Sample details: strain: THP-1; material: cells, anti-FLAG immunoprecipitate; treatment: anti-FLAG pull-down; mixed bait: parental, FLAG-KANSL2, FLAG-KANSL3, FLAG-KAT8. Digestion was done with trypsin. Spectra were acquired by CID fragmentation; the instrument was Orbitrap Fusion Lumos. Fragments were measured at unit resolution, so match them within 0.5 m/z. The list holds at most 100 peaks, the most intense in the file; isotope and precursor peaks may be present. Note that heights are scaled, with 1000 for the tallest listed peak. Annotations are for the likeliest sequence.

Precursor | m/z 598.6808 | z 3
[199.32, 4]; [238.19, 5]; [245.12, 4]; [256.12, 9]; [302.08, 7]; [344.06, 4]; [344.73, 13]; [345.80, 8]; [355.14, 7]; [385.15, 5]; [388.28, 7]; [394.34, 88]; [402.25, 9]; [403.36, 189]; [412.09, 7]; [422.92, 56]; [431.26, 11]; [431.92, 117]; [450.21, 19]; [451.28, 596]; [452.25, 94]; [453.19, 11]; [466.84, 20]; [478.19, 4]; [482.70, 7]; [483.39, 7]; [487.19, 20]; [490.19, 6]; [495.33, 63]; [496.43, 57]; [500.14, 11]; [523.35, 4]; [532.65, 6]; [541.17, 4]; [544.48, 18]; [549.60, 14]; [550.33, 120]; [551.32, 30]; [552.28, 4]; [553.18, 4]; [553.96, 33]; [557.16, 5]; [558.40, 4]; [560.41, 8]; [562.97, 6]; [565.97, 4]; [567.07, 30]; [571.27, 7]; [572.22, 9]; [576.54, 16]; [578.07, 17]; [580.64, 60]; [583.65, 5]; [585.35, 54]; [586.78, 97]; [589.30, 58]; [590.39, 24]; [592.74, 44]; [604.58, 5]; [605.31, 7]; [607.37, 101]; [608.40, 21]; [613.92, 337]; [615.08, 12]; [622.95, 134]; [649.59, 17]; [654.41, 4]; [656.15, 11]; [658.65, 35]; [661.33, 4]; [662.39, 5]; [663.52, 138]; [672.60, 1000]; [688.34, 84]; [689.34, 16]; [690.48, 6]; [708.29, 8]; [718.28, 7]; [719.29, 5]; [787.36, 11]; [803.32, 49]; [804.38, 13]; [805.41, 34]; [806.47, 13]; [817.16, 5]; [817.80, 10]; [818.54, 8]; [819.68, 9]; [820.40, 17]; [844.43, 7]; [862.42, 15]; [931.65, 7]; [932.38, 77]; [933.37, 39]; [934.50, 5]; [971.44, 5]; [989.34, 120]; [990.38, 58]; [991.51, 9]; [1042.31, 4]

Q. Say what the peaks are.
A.
y5++ 403.36
y6++ 431.92
y1+ 451.28
y1+ iso1 452.25
b8++ 495.33
y2+ 550.33
y2+ iso1 551.32
y8++ 553.96
b10-H2O++ 585.35
p-H2O+++ 592.74
y3+ 607.37
y3+ iso1 608.40
b11-H2O++ 613.92
b11++ 622.95
b12-H2O++ 663.52
b12++ 672.60
b5+ or y11++ 688.34
b6+ 803.32
b6+ iso1 804.38
y5+ 805.41
y5+ iso1 806.47
b7+ 932.38
b7+ iso1 933.37
b8+ 989.34
b8+ iso1 990.38

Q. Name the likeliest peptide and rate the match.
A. [+304.2071]-GGAVVDEGPTGVK[+304.2071]
ID confidence: very high, 99%

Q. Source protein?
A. Monocarboxylate transporter 4 (SLC16A3, O15427), residues 2 to 14.

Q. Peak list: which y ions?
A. y1, y2, y3, y5, y6 and y8.

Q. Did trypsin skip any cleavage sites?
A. It has none.